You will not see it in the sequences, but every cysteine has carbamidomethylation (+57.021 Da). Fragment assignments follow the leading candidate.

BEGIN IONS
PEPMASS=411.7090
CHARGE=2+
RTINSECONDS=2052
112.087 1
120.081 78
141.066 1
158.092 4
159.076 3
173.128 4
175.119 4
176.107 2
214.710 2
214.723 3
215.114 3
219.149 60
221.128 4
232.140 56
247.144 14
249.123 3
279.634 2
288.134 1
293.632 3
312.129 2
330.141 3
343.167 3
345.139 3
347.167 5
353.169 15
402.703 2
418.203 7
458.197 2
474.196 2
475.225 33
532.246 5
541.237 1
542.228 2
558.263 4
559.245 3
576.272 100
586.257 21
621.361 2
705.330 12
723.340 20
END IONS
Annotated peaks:
| m/z | ion |
|---|---|
| 175.119 | y1 |
| 232.140 | y2 |
| 347.167 | y3 |
| 418.203 | y4 |
| 475.225 | y5 |
| 576.272 | y6 |
| 723.340 | y7 |
| 247.144 | b2 |
| 158.092 | y1-NH3 |
| 215.114 | y2-NH3 |
| 330.141 | y3-NH3 |
| 458.197 | y5-NH3 |
| 558.263 | y6-H2O |
| 559.245 | y6-NH3 |
| 279.634 | y6-H2O++ |
| 705.330 | y7-H2O |
| 353.169 | y7-H2O++ |
| 219.149 | a2 |
| 402.703 | precursor-H2O++ |
| 141.066 | internal TG-H2O |
| 159.076 | internal TG |
| 221.128 | internal FT-CO |
| 249.123 | internal FT |
| 345.139 | internal TGAD |
| 112.087 | immonium R-NH3 |
| 120.081 | immonium F |
Ranked matches:
  VFTGADGR (0.99)
Modifications: none
Molecular formula: C35H55N11O12
Calculated monoisotopic mass: 821.4032 Da
Mass error: +0.3 ppm
Intensity explained: 90%
Protein: ATP synthase subunit beta (atpD, B9L7Y7)
Residues: 414-421
Precursor neutral mass: 821.403 Da
Order not fixed by the main ion series: none

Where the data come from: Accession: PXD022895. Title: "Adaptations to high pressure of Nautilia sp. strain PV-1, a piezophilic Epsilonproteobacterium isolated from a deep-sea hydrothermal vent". Sample organism: Nautilia sp. PV-1. Sample details: strain: PV-1; material: cells; genome: NZ_CP026530. enzyme=trypsin. Spectra from Q Exactive HF.